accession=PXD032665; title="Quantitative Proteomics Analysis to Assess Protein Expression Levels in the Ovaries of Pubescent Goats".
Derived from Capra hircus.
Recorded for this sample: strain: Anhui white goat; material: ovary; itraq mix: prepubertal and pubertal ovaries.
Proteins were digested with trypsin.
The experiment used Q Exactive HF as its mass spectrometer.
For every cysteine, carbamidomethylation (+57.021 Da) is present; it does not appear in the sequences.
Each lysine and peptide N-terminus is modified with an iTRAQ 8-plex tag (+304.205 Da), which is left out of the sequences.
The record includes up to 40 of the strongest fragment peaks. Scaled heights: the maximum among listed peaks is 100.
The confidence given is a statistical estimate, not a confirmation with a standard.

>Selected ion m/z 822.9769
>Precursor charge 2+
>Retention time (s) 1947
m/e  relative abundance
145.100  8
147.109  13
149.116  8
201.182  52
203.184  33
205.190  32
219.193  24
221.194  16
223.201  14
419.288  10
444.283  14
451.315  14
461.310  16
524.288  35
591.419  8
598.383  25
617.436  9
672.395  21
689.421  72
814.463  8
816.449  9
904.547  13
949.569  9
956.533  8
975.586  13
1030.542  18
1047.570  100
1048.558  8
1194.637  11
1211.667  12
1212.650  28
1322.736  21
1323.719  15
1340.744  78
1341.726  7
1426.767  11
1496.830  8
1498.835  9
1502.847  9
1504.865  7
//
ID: RLDGSVDFK
P(correct): 0.98
Elemental formula: C59[13C]14H121N19[15N]2O21 | Intensity explained: 41% | Backbone bonds with an ion: 4 of 8 | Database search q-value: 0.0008 | Observed mass: 1643.939 Da
Fragment ions: 451.315 [y(1)+], 461.310 [b(1)+], 524.288 [b(7)++], 598.383 [y(2)+], 672.395 [b(3)-NH3+], 689.421 [b(3)+], 814.463 [parent-NH3++], 816.449 [b(5)-NH3+], 956.533 [y(6)+], 1030.542 [b(7)-NH3+], 1047.570 [b(7)+], 1194.637 [b(8)+]